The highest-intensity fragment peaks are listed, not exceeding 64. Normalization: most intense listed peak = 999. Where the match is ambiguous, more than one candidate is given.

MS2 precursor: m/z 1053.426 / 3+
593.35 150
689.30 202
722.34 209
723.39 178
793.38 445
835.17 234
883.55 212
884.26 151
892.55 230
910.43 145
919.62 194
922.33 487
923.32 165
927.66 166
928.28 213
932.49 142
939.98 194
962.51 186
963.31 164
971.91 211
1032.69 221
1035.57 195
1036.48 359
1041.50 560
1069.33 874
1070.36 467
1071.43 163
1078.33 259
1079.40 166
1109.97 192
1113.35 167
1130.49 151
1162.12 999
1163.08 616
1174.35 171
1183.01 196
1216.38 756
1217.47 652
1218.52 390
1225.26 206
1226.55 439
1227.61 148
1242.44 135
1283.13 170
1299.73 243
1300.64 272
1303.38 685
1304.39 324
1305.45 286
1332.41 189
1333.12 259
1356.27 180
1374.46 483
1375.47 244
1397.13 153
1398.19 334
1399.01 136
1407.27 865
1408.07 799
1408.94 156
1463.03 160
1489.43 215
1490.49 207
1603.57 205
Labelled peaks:
y6: 722.34
y7 +A: 793.38
y8 +E: 922.33
y9 +F: 1069.33
y10 +F: 1216.38
y11 +S: 1303.38
y12 +A: 1374.46
y13 +D: 1489.43
y14 +N: 1603.57
y18++: 1113.35
y20++ +PE: 1226.55
b13++: 835.17
b15++ +DA: 928.28
b16++ +S: 971.91
b22++: 1333.12
b24++ +EM: 1463.03
b9-H2O: 1078.33
b17-H2O++: 1036.48
b18-H2O++: 1109.97
b19-H2O++: 1174.35
y8 iso1: 923.32
y9 iso1: 1070.36
b9-H2O iso1: 1079.40
y10 iso1: 1217.47
y11 iso1: 1304.39
y12 iso1: 1375.47
y13 iso1: 1490.49
Best hit: QGDYKN[+0.9840]PEYFC[+45.9877]YNDASFFEAEVEMSK
Probability correct: 0.40
Could also be: Q[+0.9840]GDYKNPEYFC[+45.9877]YNDASFFEAEVEMSK 0.25; QGDYKNPEYFC[+45.9877]YNDASFFEAEVEMSK picked at isotope +1 0.15; QGDYKNPEYFC[+45.9877]YN[+0.9840]DASFFEAEVEMSK 0.10
Neutral mass: 3157.256 Da

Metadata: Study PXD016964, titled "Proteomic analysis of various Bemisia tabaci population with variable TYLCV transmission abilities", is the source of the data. The sample was sourced from Bemisia tabaci. Digestion enzyme: trypsin. Tandem mass spectra were obtained on LTQ Orbitrap Velos. Expect fragment mass errors of up to 0.5 m/z.